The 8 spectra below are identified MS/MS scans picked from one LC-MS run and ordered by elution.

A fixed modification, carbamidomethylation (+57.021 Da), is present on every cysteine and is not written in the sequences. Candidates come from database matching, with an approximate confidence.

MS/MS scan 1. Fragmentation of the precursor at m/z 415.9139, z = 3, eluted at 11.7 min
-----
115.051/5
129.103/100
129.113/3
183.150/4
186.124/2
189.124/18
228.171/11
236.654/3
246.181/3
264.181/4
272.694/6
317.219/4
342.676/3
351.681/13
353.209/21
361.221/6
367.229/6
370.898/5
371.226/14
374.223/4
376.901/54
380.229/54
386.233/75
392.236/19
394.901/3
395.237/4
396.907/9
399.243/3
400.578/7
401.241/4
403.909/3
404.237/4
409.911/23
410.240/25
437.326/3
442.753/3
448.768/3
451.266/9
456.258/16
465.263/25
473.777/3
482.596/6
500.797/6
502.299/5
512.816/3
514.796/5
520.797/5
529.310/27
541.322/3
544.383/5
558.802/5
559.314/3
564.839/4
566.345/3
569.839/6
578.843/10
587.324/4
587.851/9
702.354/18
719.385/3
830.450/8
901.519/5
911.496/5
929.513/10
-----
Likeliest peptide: GGKRTSDKVKVA
Est. probability: 0.99
PTMs: none; Chemical formula: C52H96N18O17; Calculated mass: 1244.7201 Da
Explained peaks: 115.051 = b2, 129.113 = Imm-R, 189.124 = y2, 264.181 = y5-NH3^2, 272.694 = y5^2, 317.219 = y3, 342.676 = b7-H2O^2, 351.681 = b7^2, 396.907 = y11^3, 399.243 = b4, 409.911 = precursor-H2O^3, 410.240 = precursor-NH3^3, 456.258 = b9-H2O^2, 465.263 = b9^2, 502.299 = y9^2, 520.797 = b10-NH3^2, 529.310 = b10^2, 544.383 = y5, 566.345 = y10^2, 569.839 = b11-H2O^2, 578.843 = b11^2, 587.324 = b6, 702.354 = b7, 830.450 = b8, 901.519 = a9, 929.513 = b9

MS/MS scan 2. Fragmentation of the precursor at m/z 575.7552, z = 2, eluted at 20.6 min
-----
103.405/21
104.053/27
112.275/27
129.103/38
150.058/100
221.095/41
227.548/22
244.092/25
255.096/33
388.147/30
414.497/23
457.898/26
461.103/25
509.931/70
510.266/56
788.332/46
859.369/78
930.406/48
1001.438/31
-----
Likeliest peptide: KAEDASGEAAAM
Est. probability: 0.90
PTMs: none; Chemical formula: C45H75N13O20S; Calculated mass: 1149.4972 Da
Explained peaks: 104.053 = Imm-M, 150.058 = y1, 221.095 = y2, 788.332 = b8, 859.369 = b9, 930.406 = b10, 1001.438 = b11

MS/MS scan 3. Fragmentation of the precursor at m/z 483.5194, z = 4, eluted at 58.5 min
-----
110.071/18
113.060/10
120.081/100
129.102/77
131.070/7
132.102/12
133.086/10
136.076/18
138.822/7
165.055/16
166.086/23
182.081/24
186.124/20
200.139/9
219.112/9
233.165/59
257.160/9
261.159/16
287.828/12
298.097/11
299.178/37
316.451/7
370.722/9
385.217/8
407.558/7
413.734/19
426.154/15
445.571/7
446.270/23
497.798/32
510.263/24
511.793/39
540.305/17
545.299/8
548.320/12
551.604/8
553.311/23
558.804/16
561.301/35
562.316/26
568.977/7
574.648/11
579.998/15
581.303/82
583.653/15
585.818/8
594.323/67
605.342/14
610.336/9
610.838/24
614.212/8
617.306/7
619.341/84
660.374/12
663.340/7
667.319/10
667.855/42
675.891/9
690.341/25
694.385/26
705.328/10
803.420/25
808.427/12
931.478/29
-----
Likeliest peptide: ARQQVRSPVTNIARTSF
Est. probability: 0.90
PTMs: none; Chemical formula: C82H139N29O25; Calculated mass: 1930.0497 Da
Explained peaks: 120.081 = Imm-F, 166.086 = y1, 413.734 = b7^2, 510.263 = y4, 511.793 = b9^2, 553.311 = y10^2, 562.316 = b10^2, 581.303 = y5, 610.336 = b11-H2O^2, 610.838 = b11-NH3^2, 619.341 = b11^2, 675.891 = b12^2, 694.385 = y6, 808.427 = y7

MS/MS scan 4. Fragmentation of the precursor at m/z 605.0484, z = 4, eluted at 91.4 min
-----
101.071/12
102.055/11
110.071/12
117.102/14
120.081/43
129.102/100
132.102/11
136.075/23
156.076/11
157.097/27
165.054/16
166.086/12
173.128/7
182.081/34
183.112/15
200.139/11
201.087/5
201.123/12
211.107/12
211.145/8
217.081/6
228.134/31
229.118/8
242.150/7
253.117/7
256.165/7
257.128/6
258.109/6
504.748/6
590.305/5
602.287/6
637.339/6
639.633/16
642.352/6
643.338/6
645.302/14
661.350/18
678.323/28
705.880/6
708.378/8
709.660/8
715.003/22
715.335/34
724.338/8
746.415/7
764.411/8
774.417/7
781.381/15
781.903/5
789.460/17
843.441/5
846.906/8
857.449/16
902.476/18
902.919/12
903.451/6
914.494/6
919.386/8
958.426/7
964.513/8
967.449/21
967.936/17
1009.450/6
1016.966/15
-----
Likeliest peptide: GVVQVENENHCDFVKLREML selected as M+1
Est. probability: 0.90
PTMs: only the fixed ones; Chemical formula: C103H166N30O33S2; Calculated mass: 2415.1675 Da
Explained peaks: 101.071 = Imm-Q, 102.055 = Imm-E, 110.071 = Imm-H, 120.081 = Imm-F, 129.102 = a2, 132.102 = y1, 157.097 = b2, 256.165 = b3, 602.287 = y14^3, 645.302 = y15^3, 678.323 = y16^3, 708.378 = b7-H2O, 781.381 = y12^2, 789.460 = y6, 902.919 = y14^2, 967.449 = y15^2, 1016.966 = y16^2

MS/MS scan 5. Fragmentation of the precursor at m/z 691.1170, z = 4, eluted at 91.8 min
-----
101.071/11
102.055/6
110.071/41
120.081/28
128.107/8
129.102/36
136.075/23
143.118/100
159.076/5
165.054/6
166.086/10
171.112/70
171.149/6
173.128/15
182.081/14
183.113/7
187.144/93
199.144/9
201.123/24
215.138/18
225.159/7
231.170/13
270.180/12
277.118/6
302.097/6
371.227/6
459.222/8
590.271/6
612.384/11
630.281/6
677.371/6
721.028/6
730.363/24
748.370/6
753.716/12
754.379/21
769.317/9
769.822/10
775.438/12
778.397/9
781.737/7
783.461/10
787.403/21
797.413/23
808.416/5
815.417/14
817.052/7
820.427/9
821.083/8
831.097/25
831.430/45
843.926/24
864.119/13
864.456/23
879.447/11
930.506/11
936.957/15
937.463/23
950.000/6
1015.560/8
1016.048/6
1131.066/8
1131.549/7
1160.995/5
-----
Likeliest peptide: AVVTGSTDGIGKSYAEELAKHGMKVVL selected as M+1
Est. probability: 0.90
PTMs: none; Chemical formula: C121H202N32O39S; Calculated mass: 2759.4528 Da
Explained peaks: 102.055 = Imm-E, 110.071 = Imm-H, 136.075 = Imm-Y, 143.118 = a2, 171.112 = b2, 231.170 = y2, 270.180 = b3, 371.227 = b4, 677.371 = y12^2, 778.397 = y22^3, 783.461 = y7, 797.413 = y23^3, 831.097 = y24^3, 831.430 = y24^3 13C, 864.119 = y25^3, 864.456 = y25^3 13C, 930.506 = y17^2, 1015.560 = y19^2

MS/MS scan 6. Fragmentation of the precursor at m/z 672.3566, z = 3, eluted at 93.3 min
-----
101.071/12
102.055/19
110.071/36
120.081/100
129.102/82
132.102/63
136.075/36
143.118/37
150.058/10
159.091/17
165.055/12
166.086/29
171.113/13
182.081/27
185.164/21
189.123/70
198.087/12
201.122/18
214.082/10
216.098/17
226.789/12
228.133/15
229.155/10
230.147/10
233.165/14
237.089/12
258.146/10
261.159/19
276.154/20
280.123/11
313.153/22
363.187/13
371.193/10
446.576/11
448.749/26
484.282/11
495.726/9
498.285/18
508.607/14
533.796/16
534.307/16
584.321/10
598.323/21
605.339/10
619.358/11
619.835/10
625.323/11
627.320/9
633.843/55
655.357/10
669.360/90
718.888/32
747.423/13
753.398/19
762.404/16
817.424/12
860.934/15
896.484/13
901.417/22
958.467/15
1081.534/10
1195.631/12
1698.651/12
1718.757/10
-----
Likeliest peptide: RKSQGPLEVAEAAVSQSSGL selected as M+1
Est. probability: 0.98
PTMs: none; Chemical formula: C84H144N26O31; Calculated mass: 2013.0491 Da
Explained peaks: 101.071 = Imm-Q, 102.055 = Imm-E, 132.102 = y1, 171.113 = y2-H2O, 189.123 = y2, 258.146 = y3-H2O, 276.154 = y3, 363.187 = y4, 371.193 = VAEA internal, 448.749 = b8^2, 498.285 = b9^2, 533.796 = b10^2, 598.323 = b11^2, 625.323 = b12-NH3^2, 633.843 = b12^2, 669.360 = b13^2, 718.888 = b14^2, 753.398 = b15-H2O^2, 762.404 = b15^2, 817.424 = b16-H2O^2, 896.484 = b8, 1195.631 = b11

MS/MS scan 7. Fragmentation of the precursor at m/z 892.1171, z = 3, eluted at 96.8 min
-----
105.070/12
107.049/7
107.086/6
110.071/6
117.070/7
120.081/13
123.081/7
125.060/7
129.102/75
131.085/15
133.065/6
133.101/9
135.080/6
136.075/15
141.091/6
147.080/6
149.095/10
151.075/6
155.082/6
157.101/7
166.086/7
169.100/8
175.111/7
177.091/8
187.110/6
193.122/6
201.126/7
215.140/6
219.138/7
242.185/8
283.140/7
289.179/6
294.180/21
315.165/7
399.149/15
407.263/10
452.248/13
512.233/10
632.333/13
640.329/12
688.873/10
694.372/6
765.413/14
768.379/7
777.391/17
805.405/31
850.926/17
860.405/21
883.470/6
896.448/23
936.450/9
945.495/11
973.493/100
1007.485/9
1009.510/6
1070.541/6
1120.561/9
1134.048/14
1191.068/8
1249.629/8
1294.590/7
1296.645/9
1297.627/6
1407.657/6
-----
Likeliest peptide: DMACRIILPPEKELAMPGEDLKF selected as M+1
Est. probability: 0.99
PTMs: only the fixed ones; Chemical formula: C118H193N29O35S3; Calculated mass: 2672.3376 Da
Explained peaks: 120.081 = Imm-F, 166.086 = y1, 294.180 = y2, 399.149 = PGED internal, 407.263 = y3, 452.248 = PPEK internal, 512.233 = PGEDL internal, 640.329 = PGEDLK internal, 694.372 = PPEKEL internal, 768.379 = b13-H2O^2, 777.391 = b13^2, 805.405 = y7, 850.926 = y15^2, 860.405 = b7, 936.450 = y8, 945.495 = a8, 973.493 = b8, 1007.485 = y9, 1070.541 = b9, 1120.561 = y10, 1134.048 = b20^2, 1249.629 = y11, 1296.645 = b11

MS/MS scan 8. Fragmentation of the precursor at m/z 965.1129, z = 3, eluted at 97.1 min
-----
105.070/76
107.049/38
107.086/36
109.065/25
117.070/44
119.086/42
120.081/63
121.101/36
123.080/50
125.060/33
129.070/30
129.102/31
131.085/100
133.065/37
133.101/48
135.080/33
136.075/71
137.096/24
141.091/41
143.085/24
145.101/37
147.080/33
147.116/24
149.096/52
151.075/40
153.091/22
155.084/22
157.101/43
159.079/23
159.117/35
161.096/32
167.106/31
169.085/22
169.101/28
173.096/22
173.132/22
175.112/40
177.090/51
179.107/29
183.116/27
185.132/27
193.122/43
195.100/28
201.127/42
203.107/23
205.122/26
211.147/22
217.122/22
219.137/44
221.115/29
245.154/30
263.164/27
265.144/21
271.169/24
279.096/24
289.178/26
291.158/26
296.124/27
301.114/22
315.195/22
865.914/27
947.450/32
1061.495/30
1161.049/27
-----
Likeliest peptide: GDQINKDESYRPIVDYIDAQFENY selected as M+1
Est. probability: 0.85
Other possibilities: something unlisted, probability 0.15
PTMs: none; Chemical formula: C128H186N32O45; Calculated mass: 2891.3250 Da
Explained peaks: 120.081 = Imm-F, 136.075 = Imm-Y, 279.096 = y2-NH3, 296.124 = y2, 301.114 = b3, 865.914 = b15^2, 947.450 = b16^2, 1061.495 = b18^2, 1161.049 = b20^2

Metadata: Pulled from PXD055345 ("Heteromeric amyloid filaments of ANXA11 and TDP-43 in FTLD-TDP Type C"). Material from Homo sapiens was analysed. Experimental condition: material: prefrontal cortex, sarkosyl-insoluble filament extract; clinical group: FTLD-TDP type C; extract: sarkosyl-insoluble, chymotrypsin digest; fraction: 5. Digested with chymotrypsin. Fragmentation: HCD; instrument: Q Exactive Plus.